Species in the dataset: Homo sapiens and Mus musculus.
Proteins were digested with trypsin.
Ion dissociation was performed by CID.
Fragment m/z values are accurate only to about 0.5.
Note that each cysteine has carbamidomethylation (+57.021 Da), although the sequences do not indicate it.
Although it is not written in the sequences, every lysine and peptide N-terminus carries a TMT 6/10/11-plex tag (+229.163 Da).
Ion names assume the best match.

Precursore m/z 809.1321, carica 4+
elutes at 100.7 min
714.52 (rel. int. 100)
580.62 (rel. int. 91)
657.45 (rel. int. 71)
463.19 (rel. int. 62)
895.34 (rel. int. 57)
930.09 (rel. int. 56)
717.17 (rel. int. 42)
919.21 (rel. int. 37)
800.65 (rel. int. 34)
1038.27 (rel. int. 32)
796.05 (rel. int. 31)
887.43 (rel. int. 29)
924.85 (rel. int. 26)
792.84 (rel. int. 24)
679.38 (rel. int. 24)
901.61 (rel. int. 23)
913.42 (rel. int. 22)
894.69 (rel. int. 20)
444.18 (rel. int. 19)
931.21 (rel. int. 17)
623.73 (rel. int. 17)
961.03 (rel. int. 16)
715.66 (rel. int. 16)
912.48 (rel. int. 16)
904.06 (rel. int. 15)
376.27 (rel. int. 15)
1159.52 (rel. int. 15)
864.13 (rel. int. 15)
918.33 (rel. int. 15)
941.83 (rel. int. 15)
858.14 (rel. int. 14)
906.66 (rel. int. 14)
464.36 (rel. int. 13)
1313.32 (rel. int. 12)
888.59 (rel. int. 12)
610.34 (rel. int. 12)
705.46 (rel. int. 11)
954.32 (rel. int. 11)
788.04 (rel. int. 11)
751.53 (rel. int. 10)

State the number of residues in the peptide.
25 residues.

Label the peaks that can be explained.
376.27 (y1); 463.19 (y2); 610.34 (y3); 954.32 (y6); 714.52 (y10++); 858.14 (y12++); 901.61 (y13++); 930.09 (y14++); 1038.27 (y16++); 887.43 (b6); 1159.52 (b9); 717.17 (b12++); 904.06 (b15++); 961.03 (b16++); 751.53 (b13-H2O++); 657.45 (y9++ or b4-NH3); 464.36 (y2 M+1); 888.59 (b6 M+1)

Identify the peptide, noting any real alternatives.
TSQQNVSNASEGSTWNPFDDDNFSK
Assignment confidence: 0.99
Next best: nothing close

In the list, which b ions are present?
b6, b9, b12, b15 and b16.